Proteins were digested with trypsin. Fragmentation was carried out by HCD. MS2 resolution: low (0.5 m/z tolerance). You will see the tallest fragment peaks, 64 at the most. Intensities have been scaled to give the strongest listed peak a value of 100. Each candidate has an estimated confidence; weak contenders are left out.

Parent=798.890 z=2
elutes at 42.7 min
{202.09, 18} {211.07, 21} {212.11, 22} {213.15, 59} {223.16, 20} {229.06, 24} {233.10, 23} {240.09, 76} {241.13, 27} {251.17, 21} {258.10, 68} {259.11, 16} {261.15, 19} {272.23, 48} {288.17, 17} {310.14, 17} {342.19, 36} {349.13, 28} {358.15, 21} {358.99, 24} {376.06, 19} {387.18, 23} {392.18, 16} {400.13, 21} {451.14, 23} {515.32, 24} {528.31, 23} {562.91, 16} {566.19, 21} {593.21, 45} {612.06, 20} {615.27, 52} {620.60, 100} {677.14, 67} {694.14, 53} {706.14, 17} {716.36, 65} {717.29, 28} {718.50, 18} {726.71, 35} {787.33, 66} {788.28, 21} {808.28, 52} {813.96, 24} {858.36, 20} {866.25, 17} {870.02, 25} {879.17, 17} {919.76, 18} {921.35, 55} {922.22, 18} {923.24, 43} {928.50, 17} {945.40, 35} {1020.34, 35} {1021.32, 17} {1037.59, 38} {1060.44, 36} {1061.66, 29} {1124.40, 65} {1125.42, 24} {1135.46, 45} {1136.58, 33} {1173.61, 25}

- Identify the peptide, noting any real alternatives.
  1) SNM[Oxidation]LDVLNQDYIR - 99%

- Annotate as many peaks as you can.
  202.09 [b2], 288.17 [y2], 349.13 [b3], 451.14 [y3], 566.19 [y4], 694.14 [y5], 808.28 [y6], 921.35 [y7], 922.22 [y7 iso1], 1020.34 [y8], 1021.32 [y8 iso1], 1135.46 [y9], 1136.58 [y9 iso1]

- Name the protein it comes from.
  Oligopeptide transport system permease protein AppB (appB, P42062), residues 205 to 217.

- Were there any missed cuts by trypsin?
  Missed sites: 0.

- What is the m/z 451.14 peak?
  At m/z 451.14 the ion is y3, which denotes the last 3 residues (YIR), charge 1+.

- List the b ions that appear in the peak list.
  b2 and b3.